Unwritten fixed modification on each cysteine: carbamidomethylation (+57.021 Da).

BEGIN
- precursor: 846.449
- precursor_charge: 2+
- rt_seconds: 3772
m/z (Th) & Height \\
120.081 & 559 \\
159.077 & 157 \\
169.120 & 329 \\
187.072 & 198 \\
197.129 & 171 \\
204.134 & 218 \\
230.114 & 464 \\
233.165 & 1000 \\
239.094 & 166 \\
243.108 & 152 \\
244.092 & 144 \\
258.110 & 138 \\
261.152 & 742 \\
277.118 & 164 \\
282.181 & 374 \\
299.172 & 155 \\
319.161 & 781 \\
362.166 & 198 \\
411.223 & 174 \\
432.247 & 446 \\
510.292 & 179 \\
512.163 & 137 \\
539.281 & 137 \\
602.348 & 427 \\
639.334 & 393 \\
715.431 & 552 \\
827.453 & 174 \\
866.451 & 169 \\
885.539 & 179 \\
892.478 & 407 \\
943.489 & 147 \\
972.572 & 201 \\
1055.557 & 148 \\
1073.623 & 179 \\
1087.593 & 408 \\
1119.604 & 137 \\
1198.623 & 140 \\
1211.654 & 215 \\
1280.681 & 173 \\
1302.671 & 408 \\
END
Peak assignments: 120.081 (immonium F), 159.077 (int(SA)), 204.134 (y2), 233.165 (a2), 244.092 (int(QD)), 277.118 (int(FE)), 319.161 (y3), 432.247 (y4), 602.348 (y6), 715.431 (y7), 885.539 (y9), 972.572 (y10), 1087.593 (y11), 1198.623 (y12-NH3), 1302.671 (y13)
Putative IDs:
* IFESQDSAVLGILN[+0.9840]GK - 99%
Formula: C75H122N18O26 | Cleavages seen: 9 of 15 | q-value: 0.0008 | Order not fixed by the main ion series: I1-E3, S4-Q5, A8-V9, G11-I12, G15-K16

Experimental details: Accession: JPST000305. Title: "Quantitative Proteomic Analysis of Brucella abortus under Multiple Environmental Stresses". The sample material stems from Brucella abortus. The sample: strain: 104-M; material: cells. The digesting enzyme was trypsin. Data were collected on Q Exactive.